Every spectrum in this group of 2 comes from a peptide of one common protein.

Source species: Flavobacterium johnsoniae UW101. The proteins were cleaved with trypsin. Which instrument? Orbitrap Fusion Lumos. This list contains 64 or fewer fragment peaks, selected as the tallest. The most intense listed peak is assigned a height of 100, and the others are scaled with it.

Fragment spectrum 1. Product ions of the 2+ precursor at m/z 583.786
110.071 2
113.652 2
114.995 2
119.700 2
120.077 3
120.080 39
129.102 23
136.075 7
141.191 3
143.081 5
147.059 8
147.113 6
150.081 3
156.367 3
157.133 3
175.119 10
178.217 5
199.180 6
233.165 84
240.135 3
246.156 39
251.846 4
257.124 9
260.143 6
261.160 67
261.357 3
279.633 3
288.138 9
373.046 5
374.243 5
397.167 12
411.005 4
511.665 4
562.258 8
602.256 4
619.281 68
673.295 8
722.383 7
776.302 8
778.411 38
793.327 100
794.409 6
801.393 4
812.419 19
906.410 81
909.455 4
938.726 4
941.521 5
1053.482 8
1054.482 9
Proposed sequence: LFLC[Propionamide]GSNDAR
Assignment confidence: 90%
Assigned peaks:
ion	m/z
y7	793.327
a2	233.165
y8	906.410
y6	619.281
b2	261.160
immonium F	120.080
y2	246.156
y7 2+	397.167
y1	175.119
internal LC[Propionamide]	288.138
y9 13C	1054.482
y9	1053.482
y7-NH3	776.302
y5	562.258
internal LC[Propionamide]-CO	260.143
b3	374.243
y6-NH3	602.256

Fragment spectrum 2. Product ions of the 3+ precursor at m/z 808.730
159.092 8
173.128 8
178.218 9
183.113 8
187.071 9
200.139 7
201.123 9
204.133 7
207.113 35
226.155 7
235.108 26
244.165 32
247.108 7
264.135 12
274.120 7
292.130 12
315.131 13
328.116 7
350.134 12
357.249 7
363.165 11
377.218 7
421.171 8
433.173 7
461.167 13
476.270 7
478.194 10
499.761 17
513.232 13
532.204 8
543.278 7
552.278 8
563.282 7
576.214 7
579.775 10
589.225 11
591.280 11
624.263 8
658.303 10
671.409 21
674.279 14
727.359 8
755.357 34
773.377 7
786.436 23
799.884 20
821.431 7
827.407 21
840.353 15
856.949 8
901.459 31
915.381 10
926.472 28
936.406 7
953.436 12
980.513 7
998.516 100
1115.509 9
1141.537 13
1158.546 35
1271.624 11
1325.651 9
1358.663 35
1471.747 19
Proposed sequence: YAQGEYAGIISIC[Carbamidomethyl]PN[Deamidated]DGKELPK
Assignment confidence: 99%
Assigned peaks:
ion	m/z
y9	998.516
y12	1358.663
y10	1158.546
a2	207.113
y2	244.165
y8	901.459
b2	235.108
y7	786.436
y6	671.409
y13	1471.747
y9 2+	499.761
b8	840.353
internal QGE	315.131
internal PN[Deamidated]DGK	513.232
b9	953.436
internal GEY	350.134
internal YAG	292.130
b3	363.165
y11	1271.624
y10 2+	579.775
internal QGEY	478.194
internal GE	187.071
internal IS	201.123
internal IS-CO	173.128
b5-NH3	532.204
internal GEYA	421.171
y16 2+	856.949
internal IS-H2O	183.113
y2-H2O	226.155
y9-H2O	980.513
internal PN[Deamidated]D	328.116
y3	357.249
y15 2+	821.431
internal IC[Carbamidomethyl]	274.120
b9-NH3	936.406

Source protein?
SprB (sprB, A1E5U5).